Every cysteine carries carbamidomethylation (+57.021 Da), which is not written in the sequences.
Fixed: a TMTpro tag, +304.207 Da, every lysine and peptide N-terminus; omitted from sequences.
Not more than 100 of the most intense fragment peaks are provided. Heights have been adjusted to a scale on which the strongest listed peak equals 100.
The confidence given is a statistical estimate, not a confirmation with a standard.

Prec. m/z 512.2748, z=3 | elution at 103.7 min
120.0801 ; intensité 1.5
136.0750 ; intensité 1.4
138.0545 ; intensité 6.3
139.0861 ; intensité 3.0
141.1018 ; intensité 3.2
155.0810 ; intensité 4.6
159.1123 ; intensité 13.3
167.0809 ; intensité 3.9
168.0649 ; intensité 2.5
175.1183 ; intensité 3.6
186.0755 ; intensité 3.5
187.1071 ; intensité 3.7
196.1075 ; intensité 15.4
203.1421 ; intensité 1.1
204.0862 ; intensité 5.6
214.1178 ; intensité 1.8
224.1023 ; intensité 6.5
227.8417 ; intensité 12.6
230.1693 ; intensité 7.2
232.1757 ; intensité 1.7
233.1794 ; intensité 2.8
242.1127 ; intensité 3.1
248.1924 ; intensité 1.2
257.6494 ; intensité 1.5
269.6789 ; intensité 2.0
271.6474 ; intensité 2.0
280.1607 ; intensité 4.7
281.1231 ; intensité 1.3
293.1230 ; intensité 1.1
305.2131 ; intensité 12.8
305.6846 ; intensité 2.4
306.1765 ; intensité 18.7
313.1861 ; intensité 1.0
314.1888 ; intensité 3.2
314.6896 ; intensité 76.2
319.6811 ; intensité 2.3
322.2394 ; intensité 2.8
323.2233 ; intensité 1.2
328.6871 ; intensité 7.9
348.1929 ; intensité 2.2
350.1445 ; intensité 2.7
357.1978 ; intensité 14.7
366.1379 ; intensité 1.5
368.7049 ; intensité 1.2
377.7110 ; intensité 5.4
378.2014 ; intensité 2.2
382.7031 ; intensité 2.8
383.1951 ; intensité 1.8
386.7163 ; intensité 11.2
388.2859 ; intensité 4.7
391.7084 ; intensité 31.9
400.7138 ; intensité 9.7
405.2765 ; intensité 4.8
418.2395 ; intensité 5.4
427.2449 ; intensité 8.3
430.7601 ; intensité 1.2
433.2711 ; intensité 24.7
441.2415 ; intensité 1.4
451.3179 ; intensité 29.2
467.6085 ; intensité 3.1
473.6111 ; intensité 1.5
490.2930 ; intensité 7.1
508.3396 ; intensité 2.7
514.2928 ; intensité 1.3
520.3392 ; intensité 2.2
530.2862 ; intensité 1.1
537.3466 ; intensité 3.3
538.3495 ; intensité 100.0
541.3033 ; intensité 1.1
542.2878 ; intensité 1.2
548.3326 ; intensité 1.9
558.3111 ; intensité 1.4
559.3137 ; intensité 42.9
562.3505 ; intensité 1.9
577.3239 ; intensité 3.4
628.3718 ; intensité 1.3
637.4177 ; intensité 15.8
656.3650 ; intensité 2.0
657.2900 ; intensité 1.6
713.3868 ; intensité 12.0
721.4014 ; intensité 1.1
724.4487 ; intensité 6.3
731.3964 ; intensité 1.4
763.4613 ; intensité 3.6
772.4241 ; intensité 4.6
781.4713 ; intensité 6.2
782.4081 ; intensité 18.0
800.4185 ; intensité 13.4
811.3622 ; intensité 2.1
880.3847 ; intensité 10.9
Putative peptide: QGS[Phospho]PGSVSK [secure, 99%]
Mods: phosphorylation on S3
Elemental formula: C50[13C]14H110N13[15N]4O23P
Monoisotopic mass: 1533.8049 Da
Precursor error: -1.5 ppm
Share of listed intensity explained: 48%
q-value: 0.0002
Source protein: Insulin-like growth factor 2 mRNA-binding protein 3 (IGF2BP3, O00425)
Protein's organism: Homo sapiens
Measured neutral mass: 1533.803 Da
Residues the ladder does not order: none
Fragment annotation:
mz,ion
155.0810,int PG
159.1123,int SV-CO
187.1071,int SV
224.1023,int PGS-H2O
242.1127,int PGS
269.6789,y2²⁺
305.2131,intact tag
405.2765,a1
430.7601,y6-H2O²⁺
433.2711,b1
451.3179,y1
490.2930,b2
520.3392,y2-H2O
538.3495,y2
559.3137,b3-H3PO4
637.4177,y3
656.3650,b4-H3PO4
657.2900,b3
713.3868,b5-H3PO4
724.4487,y4
763.4613,y5-H2O
781.4713,y5
800.4185,b6-H3PO4
811.3622,b5
880.3847,b6-H2O

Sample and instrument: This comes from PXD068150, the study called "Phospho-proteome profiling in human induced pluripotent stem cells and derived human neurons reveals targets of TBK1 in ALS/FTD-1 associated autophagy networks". Source organism: Homo sapiens. Experimental condition: method: TMTpro 18-plex, Orbitrap HCD MS2. Digest: trypsin. MS/MS fragmentation: HCD.